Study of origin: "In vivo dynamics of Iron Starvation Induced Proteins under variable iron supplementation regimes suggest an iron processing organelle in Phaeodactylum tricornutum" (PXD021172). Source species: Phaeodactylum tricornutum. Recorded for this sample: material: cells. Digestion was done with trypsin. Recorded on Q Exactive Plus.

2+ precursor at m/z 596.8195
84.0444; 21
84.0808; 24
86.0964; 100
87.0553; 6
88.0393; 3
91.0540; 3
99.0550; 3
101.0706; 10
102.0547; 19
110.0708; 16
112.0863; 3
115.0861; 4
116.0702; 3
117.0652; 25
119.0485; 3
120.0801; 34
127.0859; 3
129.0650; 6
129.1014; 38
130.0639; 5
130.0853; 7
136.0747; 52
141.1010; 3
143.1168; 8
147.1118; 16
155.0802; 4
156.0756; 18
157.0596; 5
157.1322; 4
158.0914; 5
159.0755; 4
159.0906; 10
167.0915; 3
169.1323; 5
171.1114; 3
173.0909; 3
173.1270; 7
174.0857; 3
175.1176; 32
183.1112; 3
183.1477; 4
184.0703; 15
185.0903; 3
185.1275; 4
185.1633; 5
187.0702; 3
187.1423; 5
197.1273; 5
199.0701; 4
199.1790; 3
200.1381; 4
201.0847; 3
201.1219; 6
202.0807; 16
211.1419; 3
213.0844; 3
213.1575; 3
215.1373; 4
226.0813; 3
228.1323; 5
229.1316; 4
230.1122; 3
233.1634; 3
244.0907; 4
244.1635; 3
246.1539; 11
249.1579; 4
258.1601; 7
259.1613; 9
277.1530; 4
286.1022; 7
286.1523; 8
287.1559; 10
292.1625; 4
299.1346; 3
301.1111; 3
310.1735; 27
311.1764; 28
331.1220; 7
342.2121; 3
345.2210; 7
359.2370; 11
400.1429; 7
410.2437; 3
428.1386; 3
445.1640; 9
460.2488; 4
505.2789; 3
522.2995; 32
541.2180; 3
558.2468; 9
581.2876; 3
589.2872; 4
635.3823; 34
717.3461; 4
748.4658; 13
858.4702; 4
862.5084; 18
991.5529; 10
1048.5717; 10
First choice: (+57.02)-SGENLLYLAR (0.85)
Molecular formula: C52H85N15O17
Calculated mass: 1191.6248 Da
Share of listed intensity explained: 53%
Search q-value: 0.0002
Protein's organism: Phaeodactylum tricornutum
Neutral mass: 1191.624 Da
Order not fixed by the main ion series: none
Peaks accounted for: 175.12 y1 | 246.15 y2 | 359.24 y3 | 522.30 y4 | 635.38 y5 | 748.47 y6 | 862.51 y7 | 991.55 y8 | 1048.57 y9 | 202.08 b2 | 331.12 b3 | 445.16 b4 | 558.25 b5 | 158.09 y1-NH3 | 342.21 y3-NH3 | 184.07 b2-H2O | 428.14 b4-NH3 | 541.22 b5-NH3 | 117.07 a1 | 174.09 a2 | 157.13 int(LA-CO) | 159.08 int(GE-CO) | 185.13 int(LA) | 187.07 int(GE) | 200.14 int(NL-CO) | 226.08 int(EN-H2O) | 228.13 int(NL) | 244.09 int(EN) | 249.16 int(LY-CO) | 277.15 int(LY) | 301.11 int(GEN) | 84.04 imm(E-H2O) | 86.10 imm(L/I) | 87.06 imm(N) | 102.05 imm(E) | 112.09 imm(R-NH3) | 136.07 imm(Y)